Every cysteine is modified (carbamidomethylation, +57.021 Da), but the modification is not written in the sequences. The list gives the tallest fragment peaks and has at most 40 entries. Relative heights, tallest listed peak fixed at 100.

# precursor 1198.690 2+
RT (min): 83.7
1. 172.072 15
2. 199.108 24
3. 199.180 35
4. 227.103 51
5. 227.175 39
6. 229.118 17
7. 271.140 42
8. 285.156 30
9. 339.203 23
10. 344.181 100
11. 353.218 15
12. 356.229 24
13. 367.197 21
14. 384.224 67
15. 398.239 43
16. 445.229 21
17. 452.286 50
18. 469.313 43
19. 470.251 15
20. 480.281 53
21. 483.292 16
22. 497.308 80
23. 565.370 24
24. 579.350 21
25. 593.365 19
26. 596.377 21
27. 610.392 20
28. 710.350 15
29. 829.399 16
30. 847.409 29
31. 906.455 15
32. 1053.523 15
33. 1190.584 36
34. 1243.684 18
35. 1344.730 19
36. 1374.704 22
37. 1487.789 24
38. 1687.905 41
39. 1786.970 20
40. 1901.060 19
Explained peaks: 344.181 (y3+); 445.229 (y4+); 906.455 (y8+); 1053.523 (y9+); 1190.584 (y10+); 1374.704 (y12+); 1487.789 (y13+); 1687.905 (y15+); 1786.970 (y16+); 227.175 (b2+); 398.239 (b4+); 497.308 (b5+); 610.392 (b6+); 229.118 (y2-H2O+); 480.281 (b5-NH3+); 593.365 (b6-NH3+); 199.180 (a2+); 469.313 (a5+); 172.072 (int GN); 199.108 (int TP); 227.103 (int PE); 271.140 (int GNV); 285.156 (int LGN); 384.224 (int LGNV); 470.251 (int HFGK)
Peptide: LLGNVLVTVLAIHFGKEFTPEV
How sure: almost certain
Mods: none
Molecular formula: C114H182N26O30
Explained intensity: 73%
Stretches of unproven order: G3-N4, T8-V9, A11-I12, G15-F18, P20-V22

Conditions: Material from Homo sapiens was analysed. Conditions of this sample: clinical group: histologically normal; time: fetal; material: liver; extract: basic reversed-phase peptide fractionation; method: basic reversed-phase fractionation, LTQ Orbitrap Elite; fraction: 06. Fragmentation was done with HCD.